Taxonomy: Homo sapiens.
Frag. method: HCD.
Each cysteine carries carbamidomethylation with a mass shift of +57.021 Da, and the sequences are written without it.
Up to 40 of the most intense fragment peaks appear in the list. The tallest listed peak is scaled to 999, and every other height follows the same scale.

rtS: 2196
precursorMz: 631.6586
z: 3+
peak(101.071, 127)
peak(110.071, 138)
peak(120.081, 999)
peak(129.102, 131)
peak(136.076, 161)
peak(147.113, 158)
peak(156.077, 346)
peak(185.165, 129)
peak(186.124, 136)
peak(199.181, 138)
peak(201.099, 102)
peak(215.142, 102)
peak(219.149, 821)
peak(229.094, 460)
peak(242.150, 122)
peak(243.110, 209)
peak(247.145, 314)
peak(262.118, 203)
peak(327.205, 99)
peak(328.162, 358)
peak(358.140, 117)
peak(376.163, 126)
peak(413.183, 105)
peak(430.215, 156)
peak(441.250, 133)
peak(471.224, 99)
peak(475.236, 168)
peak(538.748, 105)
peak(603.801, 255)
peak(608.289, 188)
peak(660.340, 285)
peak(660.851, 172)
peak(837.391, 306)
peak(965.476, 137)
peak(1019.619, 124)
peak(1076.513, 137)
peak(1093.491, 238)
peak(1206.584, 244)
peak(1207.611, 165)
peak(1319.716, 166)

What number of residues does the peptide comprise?
16 residues long.

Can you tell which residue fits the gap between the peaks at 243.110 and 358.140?
A gap of 115.030 fits aspartate (D), residue mass 115.027.

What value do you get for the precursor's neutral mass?
Subtract 1.00728 from the m/z and multiply the result by 3: 1891.954 Da.

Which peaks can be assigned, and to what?
101.07 (Q immonium) | 110.07 (H immonium) | 120.08 (F immonium) | 156.08 (y(1)) | 201.10 (int. NN-CO) | 219.15 (a(2)) | 229.09 (int. NN) | 242.15 (int. LQ) | 243.11 (y(2)) | 247.15 (b(2)) | 262.12 (int. FN) | 327.21 (int. NVL) | 328.16 (int. NNV) | 358.14 (y(3)) | 376.16 (int. FNN) | 441.25 (int. NNVL) | 471.22 (y(4)) | 475.24 (b(4)) | 538.75 (y(9)-NH3²⁺) | 603.80 (y(10)²⁺) | 608.29 (y(5)) | 660.34 (y(11)²⁺) | 837.39 (y(7)) | 1093.49 (y(9)) | 1206.58 (y(10))

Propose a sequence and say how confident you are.
- VFNNVLLQQTQHLDSH (0.99)

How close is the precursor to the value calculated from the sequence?
Theory gives m/z 631.6586; the error is then 0.0 ppm.

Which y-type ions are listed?
y1, y2, y3, y4, y5, y7, y9, y10 and y11.

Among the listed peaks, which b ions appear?
b2 and b4.